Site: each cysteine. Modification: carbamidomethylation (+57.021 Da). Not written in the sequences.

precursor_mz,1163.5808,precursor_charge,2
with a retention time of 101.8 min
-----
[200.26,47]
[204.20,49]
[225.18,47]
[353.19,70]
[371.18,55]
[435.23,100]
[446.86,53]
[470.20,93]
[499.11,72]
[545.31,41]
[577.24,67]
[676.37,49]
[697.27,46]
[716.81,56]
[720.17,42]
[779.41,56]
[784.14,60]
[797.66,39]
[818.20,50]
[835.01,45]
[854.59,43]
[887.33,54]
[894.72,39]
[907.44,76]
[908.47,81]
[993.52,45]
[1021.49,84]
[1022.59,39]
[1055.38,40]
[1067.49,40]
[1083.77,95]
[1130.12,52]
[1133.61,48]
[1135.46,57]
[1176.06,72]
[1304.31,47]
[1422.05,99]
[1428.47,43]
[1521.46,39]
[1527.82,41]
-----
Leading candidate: [+42.0106]-VTQVYSDDGSVIIGSSVAAPYR (0.40) / something else (0.60)
Measured neutral mass: 2325.147 Da
Labelled peaks:
ion	m/z
b2-H2O	225.18
b3-H2O	353.19
b3	371.18
y3	435.23
b4	470.20
y5	577.24
y6	676.37
y9	907.44
y11	1133.61

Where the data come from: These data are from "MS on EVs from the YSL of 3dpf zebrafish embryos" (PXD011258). The sample comes from Danio rerio. The proteins had been digested by trypsin. Which instrument and fragmentation? LTQ Orbitrap and HCD. Fragments were measured at unit resolution, so match them within 0.5 m/z.